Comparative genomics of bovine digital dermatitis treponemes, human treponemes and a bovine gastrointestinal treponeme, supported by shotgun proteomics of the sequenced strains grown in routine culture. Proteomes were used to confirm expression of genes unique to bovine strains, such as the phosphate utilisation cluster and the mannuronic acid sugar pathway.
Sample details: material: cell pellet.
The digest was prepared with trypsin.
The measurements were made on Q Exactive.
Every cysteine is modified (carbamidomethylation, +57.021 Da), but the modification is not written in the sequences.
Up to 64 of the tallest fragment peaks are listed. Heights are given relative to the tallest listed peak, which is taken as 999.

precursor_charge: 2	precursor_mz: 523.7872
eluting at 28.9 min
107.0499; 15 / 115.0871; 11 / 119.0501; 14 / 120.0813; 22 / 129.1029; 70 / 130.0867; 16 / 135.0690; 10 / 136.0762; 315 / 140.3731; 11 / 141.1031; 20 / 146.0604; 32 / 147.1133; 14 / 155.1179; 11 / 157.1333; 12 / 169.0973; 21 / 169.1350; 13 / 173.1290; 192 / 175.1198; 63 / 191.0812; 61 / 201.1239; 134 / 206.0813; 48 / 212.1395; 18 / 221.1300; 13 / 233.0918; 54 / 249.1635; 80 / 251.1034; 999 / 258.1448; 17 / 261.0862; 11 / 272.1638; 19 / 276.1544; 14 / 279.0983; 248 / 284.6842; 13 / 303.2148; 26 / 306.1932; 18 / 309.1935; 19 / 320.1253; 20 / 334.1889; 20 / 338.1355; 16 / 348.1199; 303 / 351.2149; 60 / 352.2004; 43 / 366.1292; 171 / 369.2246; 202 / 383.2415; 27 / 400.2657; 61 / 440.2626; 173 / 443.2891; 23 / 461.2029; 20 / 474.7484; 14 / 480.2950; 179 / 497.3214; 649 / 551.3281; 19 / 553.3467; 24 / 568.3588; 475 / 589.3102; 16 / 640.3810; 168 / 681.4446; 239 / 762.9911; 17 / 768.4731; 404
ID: DYSLAPPRK
Confidence: 0.99
PTMs: none
Calculated monoisotopic mass: 1045.5556 Da
Mass error: +4.0 ppm
Share of listed intensity explained: 80%
Cleavages seen: 7 of 8
Ions assigned:
107.0499; 15 <?> / 115.0871; 11 <?> / 119.0501; 14 <?> / 120.0813; 22 <?> / 129.1029; 70 <y(1)-H2O> / 130.0867; 16 <y(1)-NH3> / 135.0690; 10 <?> / 136.0762; 315 <Imm-Y> / 140.3731; 11 <?> / 141.1031; 20 <internal AP-CO> / 146.0604; 32 <?> / 147.1133; 14 <y(1)> / 155.1179; 11 <?> / 157.1333; 12 <?> / 169.0973; 21 <internal AP> / 169.1350; 13 <?> / 173.1290; 192 <internal SL-CO> / 175.1198; 63 <?> / 191.0812; 61 <?> / 201.1239; 134 <internal SL> / 206.0813; 48 <?> / 212.1395; 18 <?> / 221.1300; 13 <?> / 233.0918; 54 <?> / 249.1635; 80 <y(4)++> / 251.1034; 999 <a(2)> / 258.1448; 17 <?> / 261.0862; 11 <b(2)-H2O> / 272.1638; 19 <internal SLA> / 276.1544; 14 <?> / 279.0983; 248 <b(2)> / 284.6842; 13 <y(5)++> / 303.2148; 26 <y(2)> / 306.1932; 18 <?> / 309.1935; 19 <?> / 320.1253; 20 <?> / 334.1889; 20 <?> / 338.1355; 16 <a(3)> / 348.1199; 303 <b(3)-H2O> / 351.2149; 60 <internal PPR> / 352.2004; 43 <?> / 366.1292; 171 <b(3)> / 369.2246; 202 <?> / 383.2415; 27 <y(3)-NH3> / 400.2657; 61 <y(3)> / 440.2626; 173 <?> / 443.2891; 23 <?> / 461.2029; 20 <b(4)-H2O> / 474.7484; 14 <?> / 480.2950; 179 <y(4)-NH3> / 497.3214; 649 <y(4)> / 551.3281; 19 <y(5)-NH3> / 553.3467; 24 <?> / 568.3588; 475 <y(5)> / 589.3102; 16 <?> / 640.3810; 168 <?> / 681.4446; 239 <y(6)> / 762.9911; 17 <?> / 768.4731; 404 <y(7)>